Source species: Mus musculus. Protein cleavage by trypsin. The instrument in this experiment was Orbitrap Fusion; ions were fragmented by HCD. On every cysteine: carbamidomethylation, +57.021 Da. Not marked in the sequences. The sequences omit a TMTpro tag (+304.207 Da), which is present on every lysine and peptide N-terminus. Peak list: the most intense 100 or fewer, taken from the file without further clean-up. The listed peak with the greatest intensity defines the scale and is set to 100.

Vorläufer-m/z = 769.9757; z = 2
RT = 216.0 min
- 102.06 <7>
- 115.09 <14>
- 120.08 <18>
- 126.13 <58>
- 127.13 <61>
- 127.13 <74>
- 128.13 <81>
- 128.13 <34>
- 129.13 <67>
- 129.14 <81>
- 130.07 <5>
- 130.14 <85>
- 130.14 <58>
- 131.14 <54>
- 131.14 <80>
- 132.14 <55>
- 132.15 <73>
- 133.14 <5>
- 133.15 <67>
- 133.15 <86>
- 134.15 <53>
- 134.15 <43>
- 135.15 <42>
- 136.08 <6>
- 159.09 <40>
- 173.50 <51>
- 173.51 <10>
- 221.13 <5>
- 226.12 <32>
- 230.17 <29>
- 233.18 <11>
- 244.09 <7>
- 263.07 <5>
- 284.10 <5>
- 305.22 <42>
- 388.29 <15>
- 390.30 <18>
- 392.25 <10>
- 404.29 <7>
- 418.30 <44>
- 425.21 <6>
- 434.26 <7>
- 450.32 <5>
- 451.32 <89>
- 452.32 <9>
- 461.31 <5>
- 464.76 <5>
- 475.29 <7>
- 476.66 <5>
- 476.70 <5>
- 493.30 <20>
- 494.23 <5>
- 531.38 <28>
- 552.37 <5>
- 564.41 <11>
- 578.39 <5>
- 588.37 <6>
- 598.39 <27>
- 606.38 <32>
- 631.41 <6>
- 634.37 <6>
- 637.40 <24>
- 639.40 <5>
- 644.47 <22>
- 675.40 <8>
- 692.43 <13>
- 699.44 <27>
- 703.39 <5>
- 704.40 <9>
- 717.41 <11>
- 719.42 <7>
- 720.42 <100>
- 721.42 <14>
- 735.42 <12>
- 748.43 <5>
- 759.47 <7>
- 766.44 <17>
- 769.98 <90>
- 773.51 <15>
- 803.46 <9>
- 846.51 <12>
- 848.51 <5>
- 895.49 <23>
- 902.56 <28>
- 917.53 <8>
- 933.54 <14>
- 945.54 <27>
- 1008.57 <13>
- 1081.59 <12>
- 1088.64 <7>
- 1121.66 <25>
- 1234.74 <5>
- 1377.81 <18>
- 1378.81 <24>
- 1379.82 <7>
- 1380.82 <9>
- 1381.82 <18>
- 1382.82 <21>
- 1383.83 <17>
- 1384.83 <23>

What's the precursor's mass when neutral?
Taking the proton mass 1.00728 off the m/z and then multiplying by 2 gives 1537.937 Da.

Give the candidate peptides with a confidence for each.
ILIEEWK (0.99)

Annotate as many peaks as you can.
{"769.98": "p^2+", "451.32": "y(1)", "133.15": "tag reporter", "130.14": "tag reporter", "128.13": "tag reporter", "129.14": "tag reporter", "131.14": "tag reporter", "127.13": "tag reporter", "132.15": "tag reporter", "133.15": "tag reporter", "129.13": "tag reporter", "127.13": "tag reporter", "126.13": "tag reporter", "130.14": "tag reporter", "132.14": "tag reporter", "131.14": "tag reporter", "134.15": "tag reporter", "418.30": "b(1)", "134.15": "tag reporter", "135.15": "tag reporter", "305.22": "whole tag", "159.09": "immonium W", "128.13": "tag reporter", "902.56": "b(5)", "531.38": "b(2)", "1121.66": "y(6)", "637.40": "y(2)", "895.49": "y(4)", "644.47": "b(3)", "390.30": "a(1)", "766.44": "y(3)", "773.51": "b(4)", "1008.57": "y(5)", "452.32": "y(1) M+1", "1088.64": "b(6)", "102.06": "immonium E", "748.43": "y(3)-H2O", "133.14": "tag reporter"}

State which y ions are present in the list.
y1, y2, y3, y4, y5 and y6.

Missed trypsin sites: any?
Missed sites: 0.